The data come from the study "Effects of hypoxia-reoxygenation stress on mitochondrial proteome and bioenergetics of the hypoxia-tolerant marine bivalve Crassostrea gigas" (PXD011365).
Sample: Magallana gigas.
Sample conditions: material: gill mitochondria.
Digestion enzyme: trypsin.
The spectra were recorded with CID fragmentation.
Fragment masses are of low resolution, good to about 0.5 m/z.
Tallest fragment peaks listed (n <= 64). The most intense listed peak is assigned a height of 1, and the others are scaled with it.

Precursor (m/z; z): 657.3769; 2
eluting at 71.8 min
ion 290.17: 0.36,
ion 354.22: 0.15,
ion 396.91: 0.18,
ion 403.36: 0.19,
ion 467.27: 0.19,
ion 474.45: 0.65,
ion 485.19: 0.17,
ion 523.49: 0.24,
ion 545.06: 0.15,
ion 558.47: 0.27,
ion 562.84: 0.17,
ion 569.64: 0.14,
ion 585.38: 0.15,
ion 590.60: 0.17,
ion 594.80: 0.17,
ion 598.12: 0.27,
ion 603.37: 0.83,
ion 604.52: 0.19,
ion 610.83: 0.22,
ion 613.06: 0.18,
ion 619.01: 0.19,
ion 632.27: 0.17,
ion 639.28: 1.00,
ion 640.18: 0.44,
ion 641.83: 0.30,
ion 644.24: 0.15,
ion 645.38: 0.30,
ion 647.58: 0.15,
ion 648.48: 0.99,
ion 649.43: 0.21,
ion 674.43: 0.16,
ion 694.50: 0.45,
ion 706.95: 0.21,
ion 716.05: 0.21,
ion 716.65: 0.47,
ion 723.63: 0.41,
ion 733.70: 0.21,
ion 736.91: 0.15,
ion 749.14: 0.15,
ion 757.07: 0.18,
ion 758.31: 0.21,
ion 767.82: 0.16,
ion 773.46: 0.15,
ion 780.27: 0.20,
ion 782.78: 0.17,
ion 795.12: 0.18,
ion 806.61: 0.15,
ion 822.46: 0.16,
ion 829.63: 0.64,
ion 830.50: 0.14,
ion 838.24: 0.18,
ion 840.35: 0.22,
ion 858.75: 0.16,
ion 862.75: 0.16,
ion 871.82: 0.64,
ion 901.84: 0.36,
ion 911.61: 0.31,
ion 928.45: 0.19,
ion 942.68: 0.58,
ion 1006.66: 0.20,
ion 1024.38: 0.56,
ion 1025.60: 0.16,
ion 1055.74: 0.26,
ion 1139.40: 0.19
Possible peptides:
  GNSIILLEALDR - 0.99
Mods: none; Elemental formula: C57H100N16O19; Error: +3.2 ppm; Intensity explained: 38%; Observed mass: 1312.739 Da
Fragment matches: 290.17 y2, 354.22 b4-H2O, 403.36 y3, 467.27 b5-H2O, 474.45 y4, 485.19 b5, 585.38 y5-H2O, 603.37 y5, 604.52 y5 iso1, 648.48 prec-H2O^2+, 716.65 y6, 822.46 b8-H2O, 829.63 y7, 830.50 y7 iso1, 840.35 b8, 911.61 b9, 942.68 y8, 1006.66 b10-H2O, 1055.74 y9